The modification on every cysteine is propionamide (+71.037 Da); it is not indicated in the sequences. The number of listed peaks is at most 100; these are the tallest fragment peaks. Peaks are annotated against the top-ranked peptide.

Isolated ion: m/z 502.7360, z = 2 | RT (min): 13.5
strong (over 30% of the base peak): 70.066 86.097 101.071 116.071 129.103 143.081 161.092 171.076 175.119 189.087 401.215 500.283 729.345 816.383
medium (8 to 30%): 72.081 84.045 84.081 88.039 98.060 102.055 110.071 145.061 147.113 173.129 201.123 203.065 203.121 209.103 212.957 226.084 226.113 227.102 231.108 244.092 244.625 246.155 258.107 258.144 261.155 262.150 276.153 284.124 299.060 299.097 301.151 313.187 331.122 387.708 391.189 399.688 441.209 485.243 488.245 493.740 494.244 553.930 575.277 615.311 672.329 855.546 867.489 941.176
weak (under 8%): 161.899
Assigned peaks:
Imm-P: 70.07
Imm-V: 72.08
Imm-E-H2O: 84.05
Imm-D: 88.04
Imm-E: 102.06
internal SG: 145.06
a2: 161.09
b2-H2O: 171.08
y1: 175.12
b2: 189.09
internal PE: 227.10
b3-H2O: 258.11
y8-H2O^2: 399.69
y3: 401.22
y4: 500.28
y5: 615.31
y6: 672.33
y7: 729.35
y8: 816.38
Proposed sequence: STSGGDVPER
Probability: 99%
Error: +0.4 ppm | Share of listed intensity explained: 45% | Cleavages seen: 7 of 9 | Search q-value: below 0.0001 | Protein: Myosis regulating glycosidase (MYORG, A0A3Q1LLJ8) | Protein's organism: Bos taurus | Observed mass: 1003.457 Da | Residues whose order the peaks leave open: S1-T2, P8-E9

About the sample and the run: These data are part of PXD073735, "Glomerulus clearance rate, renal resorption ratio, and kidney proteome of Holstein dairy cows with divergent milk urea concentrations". Species: Bos taurus. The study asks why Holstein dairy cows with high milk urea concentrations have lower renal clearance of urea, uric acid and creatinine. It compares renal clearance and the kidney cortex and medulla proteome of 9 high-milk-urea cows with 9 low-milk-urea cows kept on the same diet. Conditions of this sample: strain: German Holstein; material: kidney cortex and medulla; medium: total mixed ration, 15% crude protein. Cleavage enzyme: trypsin. The measurements were made on Q Exactive HF.